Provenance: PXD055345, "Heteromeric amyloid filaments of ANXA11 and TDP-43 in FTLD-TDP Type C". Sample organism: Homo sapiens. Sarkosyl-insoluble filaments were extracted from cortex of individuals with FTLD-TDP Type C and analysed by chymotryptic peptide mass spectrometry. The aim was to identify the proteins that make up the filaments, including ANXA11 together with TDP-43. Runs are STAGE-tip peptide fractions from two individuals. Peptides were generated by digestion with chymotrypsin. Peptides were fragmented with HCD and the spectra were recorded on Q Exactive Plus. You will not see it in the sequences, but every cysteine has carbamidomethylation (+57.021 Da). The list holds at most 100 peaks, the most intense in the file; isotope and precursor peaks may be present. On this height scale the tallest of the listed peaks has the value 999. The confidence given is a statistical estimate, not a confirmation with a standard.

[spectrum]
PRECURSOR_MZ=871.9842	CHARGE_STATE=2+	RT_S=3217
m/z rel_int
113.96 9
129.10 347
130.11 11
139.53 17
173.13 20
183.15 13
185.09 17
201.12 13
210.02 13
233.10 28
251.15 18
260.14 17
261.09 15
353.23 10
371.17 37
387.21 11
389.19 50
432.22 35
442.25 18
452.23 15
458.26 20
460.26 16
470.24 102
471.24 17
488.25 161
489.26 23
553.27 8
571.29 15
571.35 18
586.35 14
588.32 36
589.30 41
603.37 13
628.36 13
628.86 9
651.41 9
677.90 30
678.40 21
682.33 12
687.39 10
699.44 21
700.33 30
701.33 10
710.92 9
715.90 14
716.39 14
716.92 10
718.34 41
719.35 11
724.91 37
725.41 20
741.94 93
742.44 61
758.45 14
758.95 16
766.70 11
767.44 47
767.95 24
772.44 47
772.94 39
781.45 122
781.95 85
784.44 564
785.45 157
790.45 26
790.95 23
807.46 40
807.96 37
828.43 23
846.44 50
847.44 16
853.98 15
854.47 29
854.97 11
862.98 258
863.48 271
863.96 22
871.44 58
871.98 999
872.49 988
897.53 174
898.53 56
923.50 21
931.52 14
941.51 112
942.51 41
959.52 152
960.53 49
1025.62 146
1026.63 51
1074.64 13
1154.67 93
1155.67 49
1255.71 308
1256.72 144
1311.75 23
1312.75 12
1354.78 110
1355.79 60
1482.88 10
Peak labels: 432.22 y3, 588.32 y4, 687.39 y5, 784.44 y6, 897.53 y7, 1025.62 y8, 1154.67 y9, 1255.71 y10, 628.36 y10++, 1354.78 y11, 677.90 y11++, 1482.88 y12, 741.94 y12++, 807.46 y13++, 261.09 b2, 389.19 b3, 488.25 b4, 589.30 b5, 718.34 b6, 846.44 b7, 959.52 b8, 1311.75 b11, 724.91 b12++, 781.45 b13++, 371.17 b3-H2O, 470.24 b4-H2O, 571.29 b5-H2O, 700.33 b6-H2O, 828.43 b7-H2O, 941.51 b8-H2O, 715.90 b12-H2O++, 716.39 b12-NH3++, 772.44 b13-H2O++, 233.10 a2, 460.26 a4, 931.52 a8, 862.98 precursor-H2O++, 871.98 precursor++, 173.13 internal-VT-CO, 201.12 internal-VT, 251.15 internal-HL, 260.14 internal-MK, 353.23 internal-PVR, 458.26 internal-KVTE, 603.37 internal-PVRHL, 471.24 b4-H2O M+1, 489.26 b4 M+1, 628.86 y10++ M+1, 678.40 y11++ M+1, 701.33 b6-H2O M+1, 719.35 b6 M+1, 725.41 b12++ M+1, 742.44 y12++ M+1, 772.94 b13-H2O++ M+1, 781.95 b13++ M+1, 785.45 y6 M+1, 807.96 y13++ M+1, 847.44 b7 M+1, 863.48 precursor-H2O++ M+1, 872.49 precursor++ M+1, 898.53 y7 M+1, 942.51 b8-H2O M+1, 960.53 b8 M+1, 1026.63 y8 M+1, 1155.67 y9 M+1, 1256.72 y10 M+1, 1312.75 b11 M+1, 1355.79 y11 M+1
Shortlist:
* EMKVTEKIPVRHLY 99%
Formula: C79H131N21O21S; Calculated mass: 1741.9549 Da; Mass error: -0.6 ppm; Matched intensity: 88%; Protein: Heterogeneous nuclear ribonucleoprotein U (HNRNPU, Q00839); Position in protein: 337-350; Protein's organism: Homo sapiens; Measured neutral mass: 1741.954 Da